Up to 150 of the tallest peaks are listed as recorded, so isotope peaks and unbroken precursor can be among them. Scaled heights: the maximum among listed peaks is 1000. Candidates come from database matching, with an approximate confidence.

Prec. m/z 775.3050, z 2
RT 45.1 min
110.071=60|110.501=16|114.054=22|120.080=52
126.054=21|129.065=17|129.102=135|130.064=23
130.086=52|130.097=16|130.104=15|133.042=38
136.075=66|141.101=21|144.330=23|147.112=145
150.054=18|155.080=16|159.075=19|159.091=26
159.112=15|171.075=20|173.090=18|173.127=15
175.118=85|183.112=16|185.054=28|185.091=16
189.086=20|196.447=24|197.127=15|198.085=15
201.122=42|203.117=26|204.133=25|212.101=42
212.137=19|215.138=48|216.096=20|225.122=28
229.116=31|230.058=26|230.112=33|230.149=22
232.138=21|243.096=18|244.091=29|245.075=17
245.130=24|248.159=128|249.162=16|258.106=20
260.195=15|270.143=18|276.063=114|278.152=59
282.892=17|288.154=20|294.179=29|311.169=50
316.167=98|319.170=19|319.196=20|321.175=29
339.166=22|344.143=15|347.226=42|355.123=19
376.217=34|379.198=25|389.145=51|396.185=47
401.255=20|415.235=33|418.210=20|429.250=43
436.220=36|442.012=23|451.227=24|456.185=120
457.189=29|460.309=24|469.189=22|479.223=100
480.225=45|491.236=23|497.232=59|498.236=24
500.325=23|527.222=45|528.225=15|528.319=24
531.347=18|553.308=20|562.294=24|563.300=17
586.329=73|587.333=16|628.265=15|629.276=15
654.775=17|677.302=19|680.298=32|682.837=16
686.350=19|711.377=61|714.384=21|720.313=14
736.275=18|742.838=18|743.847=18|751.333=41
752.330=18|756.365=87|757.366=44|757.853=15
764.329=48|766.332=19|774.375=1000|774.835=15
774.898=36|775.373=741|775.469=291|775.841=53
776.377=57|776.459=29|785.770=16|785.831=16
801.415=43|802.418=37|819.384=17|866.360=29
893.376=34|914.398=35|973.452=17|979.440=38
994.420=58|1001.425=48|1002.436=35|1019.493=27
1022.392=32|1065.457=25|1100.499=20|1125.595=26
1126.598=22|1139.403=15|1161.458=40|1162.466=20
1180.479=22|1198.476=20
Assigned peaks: 147.112 [y1+]; 321.175 [y3+]; 680.298 [y6+]; 751.333 [y7+]; 914.398 [y8+]; 1001.425 [y9+]; 1161.458 [y10+]; 276.063 [b2+]; 389.145 [b3+]; 129.102 [y1-H2O+]; 130.086 [y1-NH3+]; 133.042 [a1+]; 136.075 [immonium Y]; 752.330 [y7+ isotope]; 1002.436 [y9+ isotope]; 1162.466 [y10+ isotope]
Peptide: C(+57.02)DLC(+57.02)SYAC(+57.02)AQSSK, 0.99
Elemental formula: C60H96N18O24S3
Precursor error: -3.4 ppm
Share of listed intensity explained: 13%
Cleavages seen: 8 of 12
Protein: BCL11 transcription factor B b (bcl11bb, A0A671UXE9)
Residues: 783-795
Precursor neutral mass: 1548.595 Da
Order not fixed by the main ion series: C1-D2, C8-Q10

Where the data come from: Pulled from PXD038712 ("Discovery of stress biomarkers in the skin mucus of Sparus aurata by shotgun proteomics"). The sample was obtained from Sparus aurata. Experimental condition: material: skin mucus; treatment: hypoxia. Proteins were digested with trypsin. Data were collected on Q Exactive.